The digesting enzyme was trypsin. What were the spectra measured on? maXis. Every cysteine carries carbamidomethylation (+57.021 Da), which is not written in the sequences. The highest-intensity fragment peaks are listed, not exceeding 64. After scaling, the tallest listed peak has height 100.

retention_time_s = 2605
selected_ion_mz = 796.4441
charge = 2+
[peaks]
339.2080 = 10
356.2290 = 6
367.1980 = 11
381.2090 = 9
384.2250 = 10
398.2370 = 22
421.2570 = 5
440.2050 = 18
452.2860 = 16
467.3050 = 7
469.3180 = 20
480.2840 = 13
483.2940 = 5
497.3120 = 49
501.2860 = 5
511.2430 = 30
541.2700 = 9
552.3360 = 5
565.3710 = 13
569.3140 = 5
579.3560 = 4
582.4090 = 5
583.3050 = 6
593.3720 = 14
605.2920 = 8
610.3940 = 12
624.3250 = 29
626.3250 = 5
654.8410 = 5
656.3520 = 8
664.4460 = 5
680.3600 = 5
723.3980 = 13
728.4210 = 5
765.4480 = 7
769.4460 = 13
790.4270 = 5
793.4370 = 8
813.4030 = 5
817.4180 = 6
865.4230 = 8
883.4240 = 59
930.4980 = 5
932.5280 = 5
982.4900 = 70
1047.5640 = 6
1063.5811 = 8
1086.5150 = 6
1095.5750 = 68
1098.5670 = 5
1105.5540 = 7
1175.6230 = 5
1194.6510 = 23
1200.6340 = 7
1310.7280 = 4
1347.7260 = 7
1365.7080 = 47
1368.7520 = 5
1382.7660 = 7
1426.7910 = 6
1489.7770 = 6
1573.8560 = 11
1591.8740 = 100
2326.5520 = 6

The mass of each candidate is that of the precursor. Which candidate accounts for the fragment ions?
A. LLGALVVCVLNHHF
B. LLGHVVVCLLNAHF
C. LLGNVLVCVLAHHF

Candidate C. Matched b and y ions by option: 4 for A, 4 for B and 14 for C.

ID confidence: 0.99
Interpreted peaks:
440.2050: y3
511.2430: y4
624.3250: y5
723.3980: y6
883.4240: y7
982.4900: y8
1095.5750: y9
1194.6510: y10
654.8410: y11++
1365.7080: y12
398.2370: b4
497.3120: b5
610.3940: b6
1426.7910: b13
381.2090: b4-NH3
480.2840: b5-NH3
593.3720: b6-NH3
1591.8740: prec
384.2250: internal LGNV
421.2570: internal VLAH